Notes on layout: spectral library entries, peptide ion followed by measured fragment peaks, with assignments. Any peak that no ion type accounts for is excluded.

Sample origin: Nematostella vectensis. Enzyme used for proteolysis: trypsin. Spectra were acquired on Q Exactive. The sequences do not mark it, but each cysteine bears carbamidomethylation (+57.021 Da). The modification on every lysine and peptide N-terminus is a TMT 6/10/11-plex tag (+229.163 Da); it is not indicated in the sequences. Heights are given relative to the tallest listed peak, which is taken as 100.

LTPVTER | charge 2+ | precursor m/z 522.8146
[175.118,100] [y1]
[230.169,83] [tag ion]
[444.300,36] [b2]
[343.253,23] [b1]
[640.420,23] [b4]
[601.327,17] [y5]
[158.092,16] [y1-NH3]
[702.374,15] [y6]
[112.087,13] [imm. R-NH3]
[870.514,11] [b6]
[741.468,11] [b5]
[315.258,10] [a1]
[388.180,9] [y3-NH3]
[102.055,8] [imm. E]
[612.425,7] [a4]
[287.134,5] [y2-NH3]
[584.302,5] [y5-NH3]
[541.353,5] [b3]
[723.459,5] [b5-H2O]
[298.174,5] [TPV internal]
[157.108,4] [y1-H2O]
[416.306,4] [a2]
[405.207,3] [y3]
[304.161,2] [y2]
Conf.: 98%

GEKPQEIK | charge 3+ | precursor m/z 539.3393
[230.169,100] [tag ion]
[729.438,67] [y4-NH3]
[843.511,40] [y5]
[376.274,39] [y1]
[1127.643,30] [b6]
[773.490,24] [b3]
[745.495,23] [a3]
[489.358,22] [y2]
[416.233,20] [b2]
[1099.648,15] [a6]
[1240.724,13] [b7]
[1200.768,13] [y6]
[998.601,12] [b5]
[618.405,11] [y3]
[970.603,5] [a5]
[746.455,5] [y4]
[287.190,4] [b1]
[355.162,4] [PQE internal]
[1329.811,4] [y7]
[1212.735,3] [a7]
[102.055,2] [imm. E]
[435.776,2] [b4 2+]
[533.333,2] [parent-H2O 3+]
Conf.: 99%

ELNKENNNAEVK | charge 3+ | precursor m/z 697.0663
[230.169,100] [tag ion]
[376.274,56] [y1]
[1614.842,42] [b10]
[475.343,40] [y2]
[359.211,36] [b1]
[1414.764,28] [b8]
[604.385,27] [y3]
[1186.677,24] [b6]
[675.421,24] [y4]
[943.588,23] [b4]
[1072.637,20] [b5]
[1300.721,20] [b7]
[1485.803,17] [b9]
[1730.973,17] [y11]
[331.217,15] [a1]
[789.464,14] [y5]
[691.061,13] [parent-H2O 3+]
[1713.913,12] [b11]
[1044.642,12] [a5]
[1386.767,10] [a8]
[915.600,10] [a4]
[1586.846,10] [a10]
[1017.549,10] [y7]
[903.508,8] [y6]
[1272.727,8] [a7]
[1597.814,8] [b10-NH3]
[1503.845,7] [y9]
[1146.592,6] [y8]
[1457.804,6] [a9]
[586.335,6] [b3]
[444.300,4] [a2]
[1397.737,4] [b8-NH3]
[772.435,4] [y5-NH3]
[1158.685,4] [a6]
[1468.781,3] [b9-NH3]
Conf.: 99%

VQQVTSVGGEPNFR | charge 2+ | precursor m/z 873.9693
[230.169,100] [tag ion]
[533.281,67] [y4]
[329.237,51] [b1]
[301.242,38] [a1]
[585.353,38] [b3]
[1418.697,36] [y13]
[1063.513,32] [y10]
[457.295,31] [b2]
[175.118,30] [y1]
[1214.654,28] [b10]
[516.254,25] [y4-NH3]
[684.421,24] [b4]
[1162.580,20] [y11]
[776.365,19] [y7]
[1290.638,17] [y12]
[212.102,15] [PN internal]
[785.468,14] [b5]
[962.466,13] [y9]
[1085.612,12] [b9]
[971.566,11] [b7]
[557.359,10] [a3]
[1401.668,10] [y13-NH3]
[656.426,9] [a4]
[854.489,8] [b6-H2O]
[864.964,8] [parent-H2O 2+]
[953.561,7] [b7-H2O]
[305.159,7] [y2-NH3]
[1186.659,7] [a10]
[1028.589,7] [b8]
[322.186,6] [y2]
[359.170,6] [PNF internal]
[419.203,6] [y3-NH3]
[1400.686,6] [y13-H2O]
[120.080,6] [imm. F]
[1273.610,6] [y12-NH3]
[158.092,5] [y1-NH3]
[429.301,5] [a2]
[112.087,4] [imm. R-NH3]
[719.343,4] [y6]
[943.579,3] [a7]
[1425.743,3] [b12]
[184.107,3] [PN-CO internal]
Conf.: 99%